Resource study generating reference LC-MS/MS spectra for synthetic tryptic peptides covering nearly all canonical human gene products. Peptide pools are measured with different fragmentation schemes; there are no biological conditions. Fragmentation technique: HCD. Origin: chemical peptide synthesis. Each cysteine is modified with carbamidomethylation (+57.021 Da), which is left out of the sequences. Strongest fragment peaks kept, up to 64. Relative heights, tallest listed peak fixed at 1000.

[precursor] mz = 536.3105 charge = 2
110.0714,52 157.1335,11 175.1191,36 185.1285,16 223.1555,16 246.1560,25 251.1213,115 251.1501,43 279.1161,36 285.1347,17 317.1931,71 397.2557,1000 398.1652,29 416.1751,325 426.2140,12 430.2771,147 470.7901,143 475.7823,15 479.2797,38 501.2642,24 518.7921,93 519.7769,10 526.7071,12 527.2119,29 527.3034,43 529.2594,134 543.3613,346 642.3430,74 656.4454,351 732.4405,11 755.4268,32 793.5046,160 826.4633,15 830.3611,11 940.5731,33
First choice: MFHLLLAAR [near certain, 99%]
PTMs: none
Theoretical neutral mass: 1070.6059 Da
Error: +0.5 ppm
Peak identities:
175.12  y1
246.16  y2
317.19  y3
430.28  y4
543.36  y5
656.45  y6
793.50  y7
397.26  y7^2+
940.57  y8
470.79  y8^2+
279.12  b2
416.18  b3
529.26  b4
642.34  b5
755.43  b6
826.46  b7
398.17  b3-18
251.12  a2
501.26  a4
527.30  p-18^2+
157.13  internal LA-28
185.13  internal LA
223.16  internal HL-28
251.15  internal HL
285.13  internal FH
110.07  imm(H)